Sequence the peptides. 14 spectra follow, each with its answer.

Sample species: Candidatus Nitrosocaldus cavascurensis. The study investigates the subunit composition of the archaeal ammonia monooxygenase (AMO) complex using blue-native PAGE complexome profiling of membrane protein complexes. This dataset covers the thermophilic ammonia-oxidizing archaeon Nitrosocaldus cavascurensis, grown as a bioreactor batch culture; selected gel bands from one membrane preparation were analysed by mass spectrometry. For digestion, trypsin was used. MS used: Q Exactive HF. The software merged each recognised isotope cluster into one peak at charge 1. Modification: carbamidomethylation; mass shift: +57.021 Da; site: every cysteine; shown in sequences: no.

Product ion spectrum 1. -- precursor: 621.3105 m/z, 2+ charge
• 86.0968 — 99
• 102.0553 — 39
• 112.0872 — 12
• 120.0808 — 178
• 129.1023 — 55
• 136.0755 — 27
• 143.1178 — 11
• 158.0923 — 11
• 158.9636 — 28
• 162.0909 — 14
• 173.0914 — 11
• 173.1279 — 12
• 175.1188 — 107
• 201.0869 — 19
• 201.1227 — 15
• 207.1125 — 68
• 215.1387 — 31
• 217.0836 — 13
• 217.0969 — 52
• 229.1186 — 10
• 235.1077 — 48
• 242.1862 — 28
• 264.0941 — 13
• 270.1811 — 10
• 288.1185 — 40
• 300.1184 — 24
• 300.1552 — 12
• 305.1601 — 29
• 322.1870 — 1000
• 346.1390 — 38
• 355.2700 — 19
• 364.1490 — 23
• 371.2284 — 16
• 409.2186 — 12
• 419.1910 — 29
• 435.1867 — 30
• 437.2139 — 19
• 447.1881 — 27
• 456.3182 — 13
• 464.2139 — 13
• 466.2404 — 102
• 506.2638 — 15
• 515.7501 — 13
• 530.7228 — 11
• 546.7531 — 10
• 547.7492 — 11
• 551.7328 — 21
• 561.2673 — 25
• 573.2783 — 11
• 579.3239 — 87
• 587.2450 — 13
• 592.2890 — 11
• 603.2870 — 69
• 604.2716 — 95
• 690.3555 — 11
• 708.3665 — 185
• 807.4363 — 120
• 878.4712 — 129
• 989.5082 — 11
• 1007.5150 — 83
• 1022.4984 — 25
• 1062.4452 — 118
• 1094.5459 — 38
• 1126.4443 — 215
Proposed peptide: FSEAVEIGFSR (99%)
Molecular formula: C56H84N14O18; Species: Candidatus Nitrosocaldus
Peak labels: 175.12: y1; 409.22: y3; 466.24: y4; 579.32: y5; 708.37: y6; 807.44: y7; 878.47: y8; 1007.52: y9; 1094.55: y10; 235.11: b2; 364.15: b3; 435.19: b4; 158.09: y1-NH3; 690.36: y6-H2O; 989.51: y9-H2O; 217.10: b2-H2O; 346.14: b3-H2O; 207.11: a2; 288.12: int SEA; 300.16: int EAV; 86.10: immonium L/I; 102.06: immonium E; 112.09: immonium R-NH3; 120.08: immonium F

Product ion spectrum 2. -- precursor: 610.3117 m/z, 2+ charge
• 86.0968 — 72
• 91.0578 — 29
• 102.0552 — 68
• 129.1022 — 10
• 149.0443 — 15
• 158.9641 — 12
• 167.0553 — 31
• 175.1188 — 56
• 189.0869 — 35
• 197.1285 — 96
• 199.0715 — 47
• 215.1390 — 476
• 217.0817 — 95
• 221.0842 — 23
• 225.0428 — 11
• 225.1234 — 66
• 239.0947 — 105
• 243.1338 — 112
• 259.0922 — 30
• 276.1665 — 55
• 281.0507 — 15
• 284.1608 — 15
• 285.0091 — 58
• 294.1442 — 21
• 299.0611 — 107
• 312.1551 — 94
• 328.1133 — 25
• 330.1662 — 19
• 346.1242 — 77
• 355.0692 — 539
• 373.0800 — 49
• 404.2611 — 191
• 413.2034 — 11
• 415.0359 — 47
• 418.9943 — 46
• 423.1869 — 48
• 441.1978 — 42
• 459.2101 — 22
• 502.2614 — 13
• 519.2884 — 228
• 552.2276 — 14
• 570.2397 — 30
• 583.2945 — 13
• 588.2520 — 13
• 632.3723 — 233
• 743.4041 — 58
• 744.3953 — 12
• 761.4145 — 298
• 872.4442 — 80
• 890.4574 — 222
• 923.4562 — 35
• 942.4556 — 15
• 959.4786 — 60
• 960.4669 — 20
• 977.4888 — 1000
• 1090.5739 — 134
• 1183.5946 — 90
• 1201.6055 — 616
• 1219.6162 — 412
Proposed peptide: ELSEEIDKTR (99%)
Molecular formula: C50H86N14O21; Species: Candidatus Nitrosocaldus
Peak labels: 175.12: y1; 276.17: y2; 404.26: y3; 519.29: y4; 632.37: y5; 761.41: y6; 890.46: y7; 977.49: y8; 1090.57: y9; 243.13: b2; 330.17: b3; 459.21: b4; 588.25: b5; 502.26: y4-NH3; 743.40: y6-H2O; 744.40: y6-NH3; 872.44: y7-H2O; 959.48: y8-H2O; 960.47: y8-NH3; 225.12: b2-H2O; 312.16: b3-H2O; 441.20: b4-H2O; 570.24: b5-H2O; 102.06: a1; 215.14: a2; 1219.62: precursor; 189.09: int SE-CO; 199.07: int SE-H2O; 217.08: int SE; 259.09: int EE; 328.11: int SEE-H2O; 346.12: int SEE; 86.10: immonium L/I

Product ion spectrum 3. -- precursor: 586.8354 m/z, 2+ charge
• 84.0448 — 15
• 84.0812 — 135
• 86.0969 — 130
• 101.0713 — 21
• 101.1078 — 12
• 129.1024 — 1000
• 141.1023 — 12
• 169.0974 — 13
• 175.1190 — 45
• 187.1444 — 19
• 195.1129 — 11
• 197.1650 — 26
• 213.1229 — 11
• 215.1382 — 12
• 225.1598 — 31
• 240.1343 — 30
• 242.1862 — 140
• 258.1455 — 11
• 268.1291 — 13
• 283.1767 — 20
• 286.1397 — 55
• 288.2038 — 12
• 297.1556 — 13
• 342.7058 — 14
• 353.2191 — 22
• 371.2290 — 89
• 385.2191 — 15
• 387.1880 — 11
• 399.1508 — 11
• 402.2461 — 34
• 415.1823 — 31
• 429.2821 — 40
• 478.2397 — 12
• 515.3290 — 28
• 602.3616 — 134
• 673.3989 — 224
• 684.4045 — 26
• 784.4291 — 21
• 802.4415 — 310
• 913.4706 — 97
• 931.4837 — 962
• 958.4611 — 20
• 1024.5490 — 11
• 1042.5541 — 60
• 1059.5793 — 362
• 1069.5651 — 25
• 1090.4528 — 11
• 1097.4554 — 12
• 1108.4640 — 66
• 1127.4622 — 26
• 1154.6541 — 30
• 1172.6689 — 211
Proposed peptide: LKEEASINLR (99%)
Molecular formula: C50H89N15O17; Species: Candidatus Nitrosocaldus
Peak labels: 175.12: y1; 288.20: y2; 402.25: y3; 515.33: y4; 602.36: y5; 673.40: y6; 802.44: y7; 931.48: y8; 1059.58: y9; 242.19: b2; 371.23: b3; 385.22: y3-NH3; 784.43: y7-H2O; 913.47: y8-H2O; 1042.55: y9-NH3; 225.16: b2-NH3; 353.22: b3-H2O; 1172.67: precursor; 240.13: int KE-H2O; 258.15: int KE; 387.19: int KEE; 84.04: immonium E-H2O; 84.08: immonium K-NH3; 86.10: immonium L/I; 101.11: immonium K

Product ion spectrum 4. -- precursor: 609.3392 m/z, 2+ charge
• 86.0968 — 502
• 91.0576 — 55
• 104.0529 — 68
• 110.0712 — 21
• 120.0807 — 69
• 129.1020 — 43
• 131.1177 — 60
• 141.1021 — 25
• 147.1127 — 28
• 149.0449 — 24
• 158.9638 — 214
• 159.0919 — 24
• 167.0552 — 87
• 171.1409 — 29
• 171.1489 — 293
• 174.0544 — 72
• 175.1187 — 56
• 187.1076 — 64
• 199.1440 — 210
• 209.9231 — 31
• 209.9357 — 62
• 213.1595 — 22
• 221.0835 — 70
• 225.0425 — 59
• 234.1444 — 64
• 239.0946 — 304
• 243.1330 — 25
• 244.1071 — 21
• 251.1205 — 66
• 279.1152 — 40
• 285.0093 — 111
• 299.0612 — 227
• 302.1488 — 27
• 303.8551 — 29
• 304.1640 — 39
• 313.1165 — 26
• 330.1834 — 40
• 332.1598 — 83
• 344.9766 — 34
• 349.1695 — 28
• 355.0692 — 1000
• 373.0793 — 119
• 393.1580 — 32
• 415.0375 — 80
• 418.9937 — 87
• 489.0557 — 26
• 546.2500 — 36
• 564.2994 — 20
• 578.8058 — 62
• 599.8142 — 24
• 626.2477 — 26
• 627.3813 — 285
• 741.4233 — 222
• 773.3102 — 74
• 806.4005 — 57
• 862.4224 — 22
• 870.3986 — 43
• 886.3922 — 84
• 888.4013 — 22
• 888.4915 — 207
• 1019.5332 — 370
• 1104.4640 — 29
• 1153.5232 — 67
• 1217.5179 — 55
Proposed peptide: VVMFNPILER (99%)
Molecular formula: C56H92N14O14S; Species: Candidatus Nitrosocaldus
Peak labels: 175.12: y1; 304.16: y2; 627.38: y5; 741.42: y6; 888.49: y7; 1019.53: y8; 199.14: b2; 330.18: b3; 171.15: a2; 393.16: int MFN; 86.10: immonium L/I; 104.05: immonium M; 120.08: immonium F

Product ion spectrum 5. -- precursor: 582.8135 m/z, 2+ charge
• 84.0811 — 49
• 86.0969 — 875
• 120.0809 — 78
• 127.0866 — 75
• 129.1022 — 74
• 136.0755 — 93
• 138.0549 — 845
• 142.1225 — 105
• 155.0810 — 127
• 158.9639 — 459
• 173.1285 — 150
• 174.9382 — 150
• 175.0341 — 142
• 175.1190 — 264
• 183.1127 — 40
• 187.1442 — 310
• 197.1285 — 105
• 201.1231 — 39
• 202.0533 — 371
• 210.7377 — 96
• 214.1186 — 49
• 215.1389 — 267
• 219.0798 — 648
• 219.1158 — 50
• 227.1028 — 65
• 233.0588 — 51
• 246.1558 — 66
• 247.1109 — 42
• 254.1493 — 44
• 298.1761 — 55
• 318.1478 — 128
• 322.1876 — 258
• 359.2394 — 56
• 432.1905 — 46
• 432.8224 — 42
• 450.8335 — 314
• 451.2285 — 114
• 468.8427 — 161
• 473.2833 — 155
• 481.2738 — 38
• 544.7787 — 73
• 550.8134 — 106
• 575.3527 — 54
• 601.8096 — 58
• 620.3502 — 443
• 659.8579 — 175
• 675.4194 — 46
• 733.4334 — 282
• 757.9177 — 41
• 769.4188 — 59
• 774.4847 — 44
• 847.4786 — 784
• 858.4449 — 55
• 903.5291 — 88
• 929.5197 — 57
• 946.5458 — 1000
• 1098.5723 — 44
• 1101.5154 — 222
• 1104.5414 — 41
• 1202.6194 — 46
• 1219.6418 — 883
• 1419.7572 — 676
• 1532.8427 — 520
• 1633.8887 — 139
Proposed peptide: AM[Oxidation]VNLFNLAR (99%)
Molecular formula: C51H85N15O14S; Species: Candidatus Nitrosocaldus
Peak labels: 175.12: y1; 246.16: y2; 359.24: y3; 473.28: y4; 620.35: y5; 733.43: y6; 847.48: y7; 946.55: y8; 219.08: b2; 318.15: b3; 432.19: b4; 929.52: y8-NH3; 155.08: b2-CH4SO; 254.15: b3-CH4SO; 481.27: b5-CH4SO; 550.81: precursor-CH4SO++; 86.10: immonium L/I; 120.08: immonium F

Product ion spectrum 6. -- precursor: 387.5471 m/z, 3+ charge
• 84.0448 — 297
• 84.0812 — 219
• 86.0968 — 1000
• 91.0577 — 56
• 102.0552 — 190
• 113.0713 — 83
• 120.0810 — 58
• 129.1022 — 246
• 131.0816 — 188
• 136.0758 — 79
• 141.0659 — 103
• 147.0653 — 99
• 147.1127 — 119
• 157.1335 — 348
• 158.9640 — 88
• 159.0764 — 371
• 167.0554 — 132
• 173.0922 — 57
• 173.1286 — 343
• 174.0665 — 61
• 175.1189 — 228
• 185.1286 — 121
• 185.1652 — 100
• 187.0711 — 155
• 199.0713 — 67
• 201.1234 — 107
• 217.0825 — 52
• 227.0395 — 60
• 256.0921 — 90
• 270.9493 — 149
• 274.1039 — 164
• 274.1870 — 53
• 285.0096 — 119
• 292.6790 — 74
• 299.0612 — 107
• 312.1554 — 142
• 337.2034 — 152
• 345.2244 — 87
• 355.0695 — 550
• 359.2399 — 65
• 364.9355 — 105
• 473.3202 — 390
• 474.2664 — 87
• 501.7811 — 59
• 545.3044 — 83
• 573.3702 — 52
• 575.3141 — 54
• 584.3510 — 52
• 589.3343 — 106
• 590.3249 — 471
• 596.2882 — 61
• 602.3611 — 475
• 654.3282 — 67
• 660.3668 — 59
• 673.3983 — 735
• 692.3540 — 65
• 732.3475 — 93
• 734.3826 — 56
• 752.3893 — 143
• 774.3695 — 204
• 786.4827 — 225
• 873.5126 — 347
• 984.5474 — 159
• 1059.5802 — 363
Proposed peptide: TGESLAEGIRK (99%)
Molecular formula: C48H85N15O18; Species: Candidatus Nitrosocaldus
Peak labels: 147.11: y1; 473.32: y4; 602.36: y5; 673.40: y6; 337.20: y6++; 786.48: y7; 873.51: y8; 501.78: y9++; 1059.58: y10; 159.08: b2; 129.10: y1-H2O; 584.35: y5-H2O; 292.68: y5-H2O++; 984.55: y9-H2O; 141.07: b2-H2O; 131.08: a2; 157.13: int LA-CO; 173.13: int SL-CO; 185.13: int LA; 187.07: int GE; 199.07: int ES-H2O; 201.12: int SL; 217.08: int ES; 256.09: int GES-H2O; 274.10: int GES; 84.04: immonium E-H2O; 84.08: immonium K-NH3; 86.10: immonium L/I; 102.06: immonium E

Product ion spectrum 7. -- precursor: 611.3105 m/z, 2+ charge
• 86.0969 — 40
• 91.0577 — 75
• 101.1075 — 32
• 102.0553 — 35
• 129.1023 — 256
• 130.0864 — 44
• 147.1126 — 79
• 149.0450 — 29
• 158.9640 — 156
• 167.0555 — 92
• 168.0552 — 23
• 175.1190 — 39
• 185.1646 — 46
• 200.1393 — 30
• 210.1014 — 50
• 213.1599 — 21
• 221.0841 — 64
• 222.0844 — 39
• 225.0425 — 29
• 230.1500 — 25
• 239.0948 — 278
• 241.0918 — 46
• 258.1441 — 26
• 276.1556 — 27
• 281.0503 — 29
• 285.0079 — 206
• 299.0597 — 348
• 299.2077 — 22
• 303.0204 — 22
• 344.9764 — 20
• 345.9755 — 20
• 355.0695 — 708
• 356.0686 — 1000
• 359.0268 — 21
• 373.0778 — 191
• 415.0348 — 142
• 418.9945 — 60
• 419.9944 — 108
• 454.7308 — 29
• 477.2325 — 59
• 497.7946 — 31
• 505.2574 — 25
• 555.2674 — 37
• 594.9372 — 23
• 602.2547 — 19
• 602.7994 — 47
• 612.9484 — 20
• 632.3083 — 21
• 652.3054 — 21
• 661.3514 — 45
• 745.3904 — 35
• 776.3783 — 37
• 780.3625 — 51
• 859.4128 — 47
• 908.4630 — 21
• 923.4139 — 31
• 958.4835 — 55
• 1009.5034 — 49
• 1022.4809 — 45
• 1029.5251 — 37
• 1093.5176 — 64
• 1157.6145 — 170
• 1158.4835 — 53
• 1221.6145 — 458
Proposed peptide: KAVM[Oxidation]DAISNEK (90%)
Molecular formula: C50H88N14O19S; Species: Candidatus Nitrosocaldus
Peak labels: 147.11: y1; 276.16: y2; 477.23: y4; 661.35: y6; 776.38: y7; 923.41: y8; 1022.48: y9; 1093.52: y10; 200.14: b2; 299.21: b3; 632.31: b6; 745.39: b7; 129.10: y1-H2O; 130.09: y1-NH3; 258.14: y2-H2O; 859.41: y8-CH4SO; 958.48: y9-CH4SO; 1029.53: y10-CH4SO; 101.11: a1; 602.80: precursor-NH3++; 1221.61: precursor; 86.10: immonium L/I; 102.06: immonium E

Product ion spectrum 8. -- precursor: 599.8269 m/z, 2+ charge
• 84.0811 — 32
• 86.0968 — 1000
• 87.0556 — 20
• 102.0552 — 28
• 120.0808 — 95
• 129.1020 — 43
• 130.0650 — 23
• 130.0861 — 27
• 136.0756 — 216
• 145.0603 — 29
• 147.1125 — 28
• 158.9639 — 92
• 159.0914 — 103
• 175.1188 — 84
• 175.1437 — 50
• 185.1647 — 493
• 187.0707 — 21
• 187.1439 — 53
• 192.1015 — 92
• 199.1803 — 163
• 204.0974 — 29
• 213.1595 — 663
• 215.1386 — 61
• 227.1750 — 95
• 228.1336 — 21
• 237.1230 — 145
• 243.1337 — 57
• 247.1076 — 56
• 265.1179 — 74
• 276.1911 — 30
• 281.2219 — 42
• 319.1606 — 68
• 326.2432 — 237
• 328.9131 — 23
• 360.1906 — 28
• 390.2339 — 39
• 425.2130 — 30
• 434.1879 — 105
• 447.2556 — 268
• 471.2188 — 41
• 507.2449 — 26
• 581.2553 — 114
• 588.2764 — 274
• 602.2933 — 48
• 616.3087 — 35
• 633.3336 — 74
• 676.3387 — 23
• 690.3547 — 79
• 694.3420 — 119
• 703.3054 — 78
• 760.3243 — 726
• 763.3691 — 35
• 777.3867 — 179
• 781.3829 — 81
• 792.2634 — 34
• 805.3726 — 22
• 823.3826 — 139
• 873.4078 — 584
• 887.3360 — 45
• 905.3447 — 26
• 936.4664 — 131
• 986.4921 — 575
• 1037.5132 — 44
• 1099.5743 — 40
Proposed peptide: VLLLGDYSYR (99%)
Molecular formula: C56H87N13O16; Species: Candidatus Nitrosocaldus
Peak labels: 175.12: y1; 425.21: y3; 588.28: y4; 703.31: y5; 760.32: y6; 873.41: y7; 986.49: y8; 1099.57: y9; 213.16: b2; 326.24: b3; 185.16: a2; 199.18: int LL-CO; 227.18: int LL; 86.10: immonium L/I; 136.08: immonium Y

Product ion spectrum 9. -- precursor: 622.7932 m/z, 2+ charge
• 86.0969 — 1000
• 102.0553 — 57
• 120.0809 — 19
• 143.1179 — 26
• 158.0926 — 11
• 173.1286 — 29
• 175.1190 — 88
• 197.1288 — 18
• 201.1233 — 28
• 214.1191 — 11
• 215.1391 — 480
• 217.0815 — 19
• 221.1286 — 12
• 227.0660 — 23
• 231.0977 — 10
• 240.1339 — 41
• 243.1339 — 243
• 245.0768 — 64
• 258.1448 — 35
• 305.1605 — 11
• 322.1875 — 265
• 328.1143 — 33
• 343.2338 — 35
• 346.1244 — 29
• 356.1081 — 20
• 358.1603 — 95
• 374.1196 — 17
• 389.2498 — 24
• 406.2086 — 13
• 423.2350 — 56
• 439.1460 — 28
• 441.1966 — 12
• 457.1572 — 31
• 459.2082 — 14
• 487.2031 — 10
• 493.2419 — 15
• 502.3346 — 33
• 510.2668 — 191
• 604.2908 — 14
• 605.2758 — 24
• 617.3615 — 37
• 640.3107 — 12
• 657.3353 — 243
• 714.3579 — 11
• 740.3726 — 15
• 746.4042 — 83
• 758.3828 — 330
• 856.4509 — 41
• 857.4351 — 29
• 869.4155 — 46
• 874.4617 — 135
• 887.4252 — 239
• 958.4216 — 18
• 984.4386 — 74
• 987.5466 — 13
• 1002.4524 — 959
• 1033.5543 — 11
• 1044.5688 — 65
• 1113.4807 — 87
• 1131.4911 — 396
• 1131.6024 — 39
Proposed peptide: IEDETFSTFR (99%)
Molecular formula: C55H81N13O20; Species: Candidatus Nitrosocaldus
Peak labels: 175.12: y1; 322.19: y2; 423.24: y3; 510.27: y4; 657.34: y5; 758.38: y6; 887.43: y7; 1002.45: y8; 1131.49: y9; 243.13: b2; 358.16: b3; 487.20: b4; 158.09: y1-NH3; 305.16: y2-NH3; 406.21: y3-NH3; 493.24: y4-NH3; 640.31: y5-NH3; 740.37: y6-H2O; 869.42: y7-H2O; 984.44: y8-H2O; 1113.48: y9-H2O; 215.14: a2; 459.21: a4; 217.08: int ED-CO; 227.07: int ED-H2O; 231.10: int ET; 245.08: int ED; 328.11: int DET-H2O; 346.12: int DET; 356.11: int EDE-H2O; 374.12: int EDE; 86.10: immonium L/I; 102.06: immonium E; 120.08: immonium F

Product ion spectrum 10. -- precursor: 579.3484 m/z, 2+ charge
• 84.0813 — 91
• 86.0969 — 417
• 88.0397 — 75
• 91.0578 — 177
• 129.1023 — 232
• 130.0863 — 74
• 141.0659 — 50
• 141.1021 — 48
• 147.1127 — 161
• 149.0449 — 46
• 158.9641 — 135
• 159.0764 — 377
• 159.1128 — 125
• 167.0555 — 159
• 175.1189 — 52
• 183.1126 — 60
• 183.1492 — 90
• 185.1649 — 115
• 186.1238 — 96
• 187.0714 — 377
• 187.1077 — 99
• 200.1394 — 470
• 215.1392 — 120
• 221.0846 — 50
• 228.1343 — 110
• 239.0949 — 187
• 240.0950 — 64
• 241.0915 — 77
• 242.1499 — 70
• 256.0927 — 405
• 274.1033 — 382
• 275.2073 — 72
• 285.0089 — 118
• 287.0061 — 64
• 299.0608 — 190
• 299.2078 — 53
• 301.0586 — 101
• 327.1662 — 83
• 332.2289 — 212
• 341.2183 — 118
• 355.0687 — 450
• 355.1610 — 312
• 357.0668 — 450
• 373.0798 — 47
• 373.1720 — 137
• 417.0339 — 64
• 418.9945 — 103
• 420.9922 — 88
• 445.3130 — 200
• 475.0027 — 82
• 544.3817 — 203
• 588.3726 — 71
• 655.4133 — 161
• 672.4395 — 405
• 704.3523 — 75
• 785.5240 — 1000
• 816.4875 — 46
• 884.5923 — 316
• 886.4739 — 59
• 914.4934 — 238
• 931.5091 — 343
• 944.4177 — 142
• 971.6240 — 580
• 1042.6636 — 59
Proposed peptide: DASVIQVIGKK (99%)
Molecular formula: C51H92N14O16; Species: Candidatus Nitrosocaldus
Peak labels: 147.11: y1; 275.21: y2; 332.23: y3; 445.31: y4; 544.38: y5; 672.44: y6; 785.52: y7; 884.59: y8; 971.62: y9; 1042.66: y10; 187.07: b2; 274.10: b3; 373.17: b4; 129.10: y1-H2O; 130.09: y1-NH3; 655.41: y6-NH3; 256.09: b3-H2O; 355.16: b4-H2O; 88.04: a1; 159.08: a2; 159.11: int SV-CO; 186.12: int GK; 187.11: int SV; 200.14: int QV-CO; 228.13: int QV; 242.15: int IQ; 299.21: int IGK; 341.22: int VIQ; 84.08: immonium K-NH3; 86.10: immonium L/I

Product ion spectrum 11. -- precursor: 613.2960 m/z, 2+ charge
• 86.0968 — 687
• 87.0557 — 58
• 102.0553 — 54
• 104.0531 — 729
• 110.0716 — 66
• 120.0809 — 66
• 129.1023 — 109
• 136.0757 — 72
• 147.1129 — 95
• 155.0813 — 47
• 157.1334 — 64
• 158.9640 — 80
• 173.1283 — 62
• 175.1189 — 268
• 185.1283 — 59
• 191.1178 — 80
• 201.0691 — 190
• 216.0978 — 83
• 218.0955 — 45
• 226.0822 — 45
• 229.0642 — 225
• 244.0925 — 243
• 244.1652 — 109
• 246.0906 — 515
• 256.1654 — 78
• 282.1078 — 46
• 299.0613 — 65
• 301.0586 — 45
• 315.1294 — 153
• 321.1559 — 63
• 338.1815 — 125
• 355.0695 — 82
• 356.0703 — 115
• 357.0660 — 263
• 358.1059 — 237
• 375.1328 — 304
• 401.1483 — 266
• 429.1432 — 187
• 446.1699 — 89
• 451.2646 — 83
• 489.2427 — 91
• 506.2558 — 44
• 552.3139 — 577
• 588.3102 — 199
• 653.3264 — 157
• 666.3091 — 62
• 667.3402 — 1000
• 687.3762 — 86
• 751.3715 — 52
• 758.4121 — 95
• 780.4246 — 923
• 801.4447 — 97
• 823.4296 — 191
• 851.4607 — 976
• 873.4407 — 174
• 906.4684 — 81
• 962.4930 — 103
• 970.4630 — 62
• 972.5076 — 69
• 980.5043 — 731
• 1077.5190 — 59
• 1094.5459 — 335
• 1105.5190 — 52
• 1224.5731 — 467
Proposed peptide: MNEAIDTLYR (99%)
Molecular formula: C52H84N14O18S; Species: Candidatus Nitrosocaldus
Peak labels: 175.12: y1; 338.18: y2; 451.26: y3; 552.31: y4; 667.34: y5; 780.42: y6; 851.46: y7; 980.50: y8; 1094.55: y9; 246.09: b2; 375.13: b3; 446.17: b4; 321.16: y2-NH3; 962.49: y8-H2O; 1077.52: y9-NH3; 229.06: b2-NH3; 358.11: b3-NH3; 429.14: b4-NH3; 218.10: a2; 157.13: int AI-CO; 185.13: int AI; 216.10: int NE-CO; 226.08: int NE-H2O; 244.09: int NE; 315.13: int NEA; 86.10: immonium L/I; 87.06: immonium N; 102.06: immonium E; 104.05: immonium M; 136.08: immonium Y

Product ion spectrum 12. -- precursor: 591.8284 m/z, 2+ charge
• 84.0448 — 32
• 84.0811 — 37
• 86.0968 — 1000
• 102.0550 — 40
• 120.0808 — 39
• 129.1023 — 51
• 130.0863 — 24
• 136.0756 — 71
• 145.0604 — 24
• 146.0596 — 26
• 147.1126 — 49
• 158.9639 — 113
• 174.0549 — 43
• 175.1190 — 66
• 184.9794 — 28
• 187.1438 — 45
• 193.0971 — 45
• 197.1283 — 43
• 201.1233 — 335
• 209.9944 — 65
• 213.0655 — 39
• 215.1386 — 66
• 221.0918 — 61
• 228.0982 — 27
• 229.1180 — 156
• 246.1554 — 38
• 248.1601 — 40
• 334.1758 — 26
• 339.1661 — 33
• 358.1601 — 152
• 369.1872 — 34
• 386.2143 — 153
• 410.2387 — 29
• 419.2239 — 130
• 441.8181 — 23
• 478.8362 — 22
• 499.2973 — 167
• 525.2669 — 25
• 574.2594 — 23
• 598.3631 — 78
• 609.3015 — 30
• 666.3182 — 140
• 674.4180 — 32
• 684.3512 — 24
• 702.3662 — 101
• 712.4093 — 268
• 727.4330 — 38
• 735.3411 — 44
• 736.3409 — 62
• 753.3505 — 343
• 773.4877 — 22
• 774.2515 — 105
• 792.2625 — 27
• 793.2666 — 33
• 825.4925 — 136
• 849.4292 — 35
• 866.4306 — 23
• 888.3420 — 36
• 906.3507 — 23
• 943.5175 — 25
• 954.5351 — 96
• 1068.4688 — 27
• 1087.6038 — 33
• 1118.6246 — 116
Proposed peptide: DIEINVLPNR (99%)
Molecular formula: C51H87N15O17; Species: Candidatus Nitrosocaldus
Peak labels: 175.12: y1; 386.21: y3; 499.30: y4; 598.36: y5; 712.41: y6; 825.49: y7; 954.54: y8; 229.12: b2; 358.16: b3; 684.35: b6; 369.19: y3-NH3; 201.12: a2; 84.04: immonium E-H2O; 86.10: immonium L/I; 102.06: immonium E

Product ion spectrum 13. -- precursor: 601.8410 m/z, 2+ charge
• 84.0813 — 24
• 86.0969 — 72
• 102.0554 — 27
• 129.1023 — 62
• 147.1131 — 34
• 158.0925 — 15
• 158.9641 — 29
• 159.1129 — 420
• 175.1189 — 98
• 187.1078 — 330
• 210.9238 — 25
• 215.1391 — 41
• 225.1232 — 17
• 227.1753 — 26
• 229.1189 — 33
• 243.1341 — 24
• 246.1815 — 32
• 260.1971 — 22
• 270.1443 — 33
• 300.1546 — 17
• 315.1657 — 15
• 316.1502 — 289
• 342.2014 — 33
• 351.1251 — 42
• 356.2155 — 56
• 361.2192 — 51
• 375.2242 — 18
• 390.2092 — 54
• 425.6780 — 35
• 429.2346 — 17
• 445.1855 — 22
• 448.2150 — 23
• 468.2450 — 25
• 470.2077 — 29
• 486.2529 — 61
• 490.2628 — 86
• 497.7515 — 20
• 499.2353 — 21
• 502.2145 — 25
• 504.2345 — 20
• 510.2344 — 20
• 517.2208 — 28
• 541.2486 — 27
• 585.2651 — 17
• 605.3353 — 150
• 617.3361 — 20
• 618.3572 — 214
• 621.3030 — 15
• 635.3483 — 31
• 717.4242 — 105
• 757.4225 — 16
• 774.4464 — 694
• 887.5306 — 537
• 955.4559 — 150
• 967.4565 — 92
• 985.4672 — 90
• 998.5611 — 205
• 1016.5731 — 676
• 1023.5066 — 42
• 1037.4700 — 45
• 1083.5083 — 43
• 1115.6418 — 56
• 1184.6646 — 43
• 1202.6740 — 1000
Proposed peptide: SVELGVKESVR (99%)
Molecular formula: C51H91N15O18; Species: Candidatus Nitrosocaldus
Peak labels: 175.12: y1; 361.22: y3; 490.26: y4; 618.36: y5; 717.42: y6; 774.45: y7; 887.53: y8; 1016.57: y9; 1115.64: y10; 187.11: b2; 316.15: b3; 429.23: b4; 486.25: b5; 158.09: y1-NH3; 757.42: y7-NH3; 998.56: y9-H2O; 468.25: b5-H2O; 159.11: a2; 1202.67: precursor; 215.14: int EL-CO; 225.12: int EL-H2O; 229.12: int VE; 243.13: int EL; 300.15: int ELG; 342.20: int VEL; 84.08: immonium K-NH3; 86.10: immonium L/I; 102.06: immonium E

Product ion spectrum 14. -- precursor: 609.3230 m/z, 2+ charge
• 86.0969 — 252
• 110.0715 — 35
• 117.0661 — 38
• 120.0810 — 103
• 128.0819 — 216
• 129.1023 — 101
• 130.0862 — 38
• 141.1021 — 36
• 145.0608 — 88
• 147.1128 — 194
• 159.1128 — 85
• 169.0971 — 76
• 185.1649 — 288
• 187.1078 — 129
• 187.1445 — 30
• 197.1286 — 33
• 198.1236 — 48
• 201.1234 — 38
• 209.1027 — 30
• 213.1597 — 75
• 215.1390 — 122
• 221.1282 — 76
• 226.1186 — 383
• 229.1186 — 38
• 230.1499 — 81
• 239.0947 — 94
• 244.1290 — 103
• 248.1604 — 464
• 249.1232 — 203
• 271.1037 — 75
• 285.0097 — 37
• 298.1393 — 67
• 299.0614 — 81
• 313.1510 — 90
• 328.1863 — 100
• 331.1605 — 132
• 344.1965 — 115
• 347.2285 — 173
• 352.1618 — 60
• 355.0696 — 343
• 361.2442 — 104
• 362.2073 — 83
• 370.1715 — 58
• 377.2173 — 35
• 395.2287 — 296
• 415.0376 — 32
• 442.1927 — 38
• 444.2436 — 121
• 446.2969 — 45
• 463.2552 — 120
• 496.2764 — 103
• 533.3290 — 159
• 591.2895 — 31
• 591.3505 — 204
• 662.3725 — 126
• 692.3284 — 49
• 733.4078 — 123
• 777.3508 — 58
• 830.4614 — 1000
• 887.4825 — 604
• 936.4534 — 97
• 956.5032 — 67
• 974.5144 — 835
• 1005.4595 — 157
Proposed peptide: GSVSGPAESVSIK (99%)
Molecular formula: C51H88N14O20; Species: Candidatus Nitrosocaldus
Peak labels: 147.11: y1; 347.23: y3; 446.30: y4; 533.33: y5; 662.37: y6; 733.41: y7; 830.46: y8; 887.48: y9; 444.24: y9++; 974.51: y10; 145.06: b2; 244.13: b3; 331.16: b4; 129.10: y1-H2O; 130.09: y1-NH3; 956.50: y10-H2O; 226.12: b3-H2O; 313.15: b4-H2O; 370.17: b5-H2O; 117.07: a2; 141.10: int PA-CO; 159.11: int SV-CO; 169.10: int PA; 187.11: int SV; 201.12: int SI; 298.14: int PAE; 86.10: immonium L/I